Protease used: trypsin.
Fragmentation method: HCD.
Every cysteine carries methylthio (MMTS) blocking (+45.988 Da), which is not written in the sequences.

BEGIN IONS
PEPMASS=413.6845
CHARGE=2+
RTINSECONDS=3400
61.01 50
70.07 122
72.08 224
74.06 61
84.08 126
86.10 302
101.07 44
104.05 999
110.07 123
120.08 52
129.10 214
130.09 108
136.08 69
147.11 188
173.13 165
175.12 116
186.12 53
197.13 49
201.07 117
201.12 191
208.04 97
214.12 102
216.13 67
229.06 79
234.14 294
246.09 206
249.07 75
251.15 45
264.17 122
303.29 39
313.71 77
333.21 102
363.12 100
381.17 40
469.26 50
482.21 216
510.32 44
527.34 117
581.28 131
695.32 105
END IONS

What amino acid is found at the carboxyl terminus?
That is lysine (K).

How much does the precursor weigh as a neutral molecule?
Taking the proton mass 1.00728 off the m/z and then multiplying by 2 gives 825.354 Da.

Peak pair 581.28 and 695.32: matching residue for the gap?
Subtraction gives 114.04, which matches the residue mass of asparagine (N) (114.04).

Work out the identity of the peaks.
147.11 y1, 234.14 y2, 333.21 y3, 482.21 y4, 581.28 y5, 695.32 y6, 246.09 b2, 129.10 y1-18, 130.09 y1-17, 216.13 y2-18, 229.06 b2-17, 186.12 NV-28 internal, 214.12 NV internal, 249.07 VC internal, 363.12 NVC internal, 72.08 Imm-V, 84.08 Imm-K-17, 104.05 Imm-M

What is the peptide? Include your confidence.
MNVCVSK
Estimated probability: 99%
Runners-up: none

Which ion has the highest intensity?
m/z 104.05: Imm-M, the immonium ion of methionine.

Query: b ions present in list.
b2.